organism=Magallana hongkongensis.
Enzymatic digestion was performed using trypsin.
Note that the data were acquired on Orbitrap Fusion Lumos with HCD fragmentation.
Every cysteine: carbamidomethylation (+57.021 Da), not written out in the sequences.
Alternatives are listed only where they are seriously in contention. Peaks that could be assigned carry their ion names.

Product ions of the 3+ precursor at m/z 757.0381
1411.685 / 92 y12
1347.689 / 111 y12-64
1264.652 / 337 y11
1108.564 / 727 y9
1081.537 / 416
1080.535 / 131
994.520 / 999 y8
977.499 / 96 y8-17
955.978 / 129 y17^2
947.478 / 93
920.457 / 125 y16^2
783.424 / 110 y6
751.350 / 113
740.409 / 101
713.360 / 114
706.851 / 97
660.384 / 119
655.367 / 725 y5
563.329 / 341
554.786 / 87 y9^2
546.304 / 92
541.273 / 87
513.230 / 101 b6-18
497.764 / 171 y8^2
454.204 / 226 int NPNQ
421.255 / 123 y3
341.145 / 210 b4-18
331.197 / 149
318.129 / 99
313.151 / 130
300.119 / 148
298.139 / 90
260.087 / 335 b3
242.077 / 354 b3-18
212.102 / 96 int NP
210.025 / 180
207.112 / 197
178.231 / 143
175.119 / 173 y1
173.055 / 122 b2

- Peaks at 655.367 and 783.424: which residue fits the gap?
  Peak-to-peak difference 128.057; matches glutamine (Q), residue mass 128.059.

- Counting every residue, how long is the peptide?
  Its length is 21 residues.

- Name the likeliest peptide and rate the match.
    DGSVATLDVM(+15.99)GVNPNQPHFVR [99%]